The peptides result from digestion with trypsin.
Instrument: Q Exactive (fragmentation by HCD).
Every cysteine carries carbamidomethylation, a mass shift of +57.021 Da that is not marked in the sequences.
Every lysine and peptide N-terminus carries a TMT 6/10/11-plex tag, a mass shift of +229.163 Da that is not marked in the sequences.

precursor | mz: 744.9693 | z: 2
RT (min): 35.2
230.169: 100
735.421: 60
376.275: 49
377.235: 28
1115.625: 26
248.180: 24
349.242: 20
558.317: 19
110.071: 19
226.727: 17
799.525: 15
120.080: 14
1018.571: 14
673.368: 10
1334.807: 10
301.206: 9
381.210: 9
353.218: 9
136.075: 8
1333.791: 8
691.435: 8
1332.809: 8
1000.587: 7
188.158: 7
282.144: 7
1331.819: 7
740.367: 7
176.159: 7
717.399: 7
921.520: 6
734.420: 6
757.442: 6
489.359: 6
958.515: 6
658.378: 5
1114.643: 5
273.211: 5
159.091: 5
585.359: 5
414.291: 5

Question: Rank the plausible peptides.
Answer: ALGSDLTLIK (almost certain)

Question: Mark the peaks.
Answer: {"cleaved tag": 230.169, "a1": 273.211, "b1": 301.206, "y1": 376.275, "b2": 414.291, "y2": 489.359, "b5": 673.368, "b8": 1000.587}

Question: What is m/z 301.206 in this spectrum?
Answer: m/z 301.206, ion b1, the first residue (A), charge 1+.

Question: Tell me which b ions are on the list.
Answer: b1, b2, b5 and b8.

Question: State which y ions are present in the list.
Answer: y1 and y2.